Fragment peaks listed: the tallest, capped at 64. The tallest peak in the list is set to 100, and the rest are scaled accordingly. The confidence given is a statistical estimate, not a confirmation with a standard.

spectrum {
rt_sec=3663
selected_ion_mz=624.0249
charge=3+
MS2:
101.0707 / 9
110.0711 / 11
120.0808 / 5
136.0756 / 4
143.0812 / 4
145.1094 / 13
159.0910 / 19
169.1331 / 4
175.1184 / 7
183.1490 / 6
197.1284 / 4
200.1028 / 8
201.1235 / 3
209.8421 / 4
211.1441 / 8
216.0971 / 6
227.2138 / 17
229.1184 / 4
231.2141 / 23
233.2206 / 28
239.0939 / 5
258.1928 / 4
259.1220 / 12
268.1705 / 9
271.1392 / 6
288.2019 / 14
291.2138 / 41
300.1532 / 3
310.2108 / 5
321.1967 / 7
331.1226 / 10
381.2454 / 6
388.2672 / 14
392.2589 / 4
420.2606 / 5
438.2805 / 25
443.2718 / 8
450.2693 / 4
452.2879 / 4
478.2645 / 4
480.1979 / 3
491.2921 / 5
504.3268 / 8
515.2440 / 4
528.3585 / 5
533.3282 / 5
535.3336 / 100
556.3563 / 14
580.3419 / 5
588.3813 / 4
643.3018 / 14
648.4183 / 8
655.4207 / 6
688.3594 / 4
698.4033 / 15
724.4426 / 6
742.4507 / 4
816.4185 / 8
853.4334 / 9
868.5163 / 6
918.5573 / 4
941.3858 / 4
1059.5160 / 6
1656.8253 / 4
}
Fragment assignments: 291.2138 -> y1 | 438.2805 -> y2 | 535.3336 -> y3 | 268.1705 -> y3 2+ | 648.4183 -> y4 | 918.5573 -> y7 | 216.0971 -> b2 | 331.1226 -> b3 | 515.2440 -> b5 | 643.3018 -> b6 | 853.4334 -> b8 | 271.1392 -> internal AAQ | 300.1532 -> internal DLA | 310.2108 -> internal PLV | 381.2454 -> internal PLVA | 452.2879 -> internal PLVAA | 580.3419 -> internal PLVAAQ | 101.0707 -> Imm-Q | 120.0808 -> Imm-F | 145.1094 -> tag ion
Proposed peptide: SQDLAQPLVAAQIPFK[iTRAQ4plex]
P(correct): 99%
Other candidates: n/a
Calculated mass: 1869.0482 Da
Precursor error: +2.5 ppm
Backbone bonds with an ion: 10 of 15
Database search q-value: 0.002

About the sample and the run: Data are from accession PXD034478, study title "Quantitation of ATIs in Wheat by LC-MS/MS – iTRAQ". Species listed for the study: Triticum aestivum and Triticum turgidum subsp. durum. Recorded for this sample: material: wholemeal flour (grain); extract: total extractable protein (50% 1-propanol, Tris-HCl, DTT), tryptic peptides; itraq mix: control cultivar (114, 116) and ATI-silenced line (115, 117). Proteolysis was carried out with trypsin. Recorded on Q Exactive HF.